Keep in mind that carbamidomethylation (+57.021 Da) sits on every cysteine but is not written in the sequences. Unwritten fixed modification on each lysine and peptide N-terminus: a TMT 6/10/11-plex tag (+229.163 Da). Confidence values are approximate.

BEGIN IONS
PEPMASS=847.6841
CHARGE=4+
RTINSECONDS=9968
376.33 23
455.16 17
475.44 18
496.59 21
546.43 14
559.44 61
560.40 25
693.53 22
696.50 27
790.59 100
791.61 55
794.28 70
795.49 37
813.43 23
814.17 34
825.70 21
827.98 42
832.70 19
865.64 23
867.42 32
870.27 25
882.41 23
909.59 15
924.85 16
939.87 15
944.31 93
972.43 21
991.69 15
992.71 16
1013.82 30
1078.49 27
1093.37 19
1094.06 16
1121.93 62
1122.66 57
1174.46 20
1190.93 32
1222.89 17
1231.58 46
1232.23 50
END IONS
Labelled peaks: 376.33 = y1 +K | 475.44 = y2 +V | 546.43 = y3 +A | 693.53 = y4 +F | 790.59 = y5 +P | 825.70 = y12²⁺ | 882.41 = y13²⁺ +I | 939.87 = y14²⁺ +D | 1093.37 = y16²⁺ +CF | 1121.93 = y17²⁺ +G | 559.44 = b3 +TLD | 696.50 = b4 +H | 813.43 = b12²⁺ | 870.27 = b13²⁺ +I | 1231.58 = b19²⁺ | 909.59 = y6-H2O | 991.69 = b7-H2O | 560.40 = b3 13C | 791.61 = y5 13C
Top candidate: TLDHVLTHGCFDIFTTEEDHPFAVK
ID confidence: near certain, 99%
Modifications: only the fixed ones
Molecular formula: C148[13C]8H233N35[15N]2O45S
Mass error: +1.8 ppm
Cleavages seen: 13 of 24
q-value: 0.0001
Protein's organism: Homo sapiens
Order not shown by the fragments: T1-D3, V5-H8, C10-F11, F14-D19

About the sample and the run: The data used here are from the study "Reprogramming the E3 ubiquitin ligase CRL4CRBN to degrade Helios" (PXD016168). Material from Homo sapiens was analysed. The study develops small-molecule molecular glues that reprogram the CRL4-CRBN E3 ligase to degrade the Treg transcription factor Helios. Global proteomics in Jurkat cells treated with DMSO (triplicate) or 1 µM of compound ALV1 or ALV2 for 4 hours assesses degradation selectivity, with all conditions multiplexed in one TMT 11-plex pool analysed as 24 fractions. Sample conditions: run type: fraction series; strain: Jurkat; material: cells; health: T-cell acute lymphoblastic leukemia cell line; time: 4 hours; tmt channels: vehicle (DMSO) x3, ALV1 1 µM, ALV2 1 µM; fraction: 17. Proteolytic enzyme: trypsin. The mass spectrometer used was Orbitrap Fusion Lumos, with CID as the fragmentation method. Expect fragment mass errors of up to 0.5 m/z.